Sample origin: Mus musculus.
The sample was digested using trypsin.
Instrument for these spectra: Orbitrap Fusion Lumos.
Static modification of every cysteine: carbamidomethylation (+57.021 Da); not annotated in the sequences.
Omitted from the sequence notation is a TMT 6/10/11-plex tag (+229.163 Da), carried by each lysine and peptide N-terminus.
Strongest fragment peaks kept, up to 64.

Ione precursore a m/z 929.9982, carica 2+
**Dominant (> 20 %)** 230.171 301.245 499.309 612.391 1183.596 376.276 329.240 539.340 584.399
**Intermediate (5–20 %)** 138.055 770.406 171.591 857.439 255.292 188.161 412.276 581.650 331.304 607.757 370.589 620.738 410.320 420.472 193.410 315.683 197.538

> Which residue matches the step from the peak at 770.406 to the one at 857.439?
gap=87.033; residue=serine (S); residue mass=87.032

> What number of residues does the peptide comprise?
12 residues.

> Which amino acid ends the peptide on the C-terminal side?
Lysine, i.e. K.

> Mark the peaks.
376.276,y1
539.340,y2
770.406,y4
857.439,y5
1183.596,y8
329.240,b1
412.276,b2-CH4SO
499.309,b3-CH4SO
612.391,b4-CH4SO
301.245,a1
230.171,tag ion

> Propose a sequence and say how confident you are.
VM(+15.99)SLPTQSCAYK
How sure: very high

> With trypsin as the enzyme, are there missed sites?
None present.

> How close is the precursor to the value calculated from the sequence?
From the calculated m/z, 929.9940, an error of +4.5 ppm follows.

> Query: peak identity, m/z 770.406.
The ion y4 gives the peak at m/z 770.406; it corresponds to the last 4 residues (CAYK), charge 1+.

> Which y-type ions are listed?
y1, y2, y4, y5 and y8.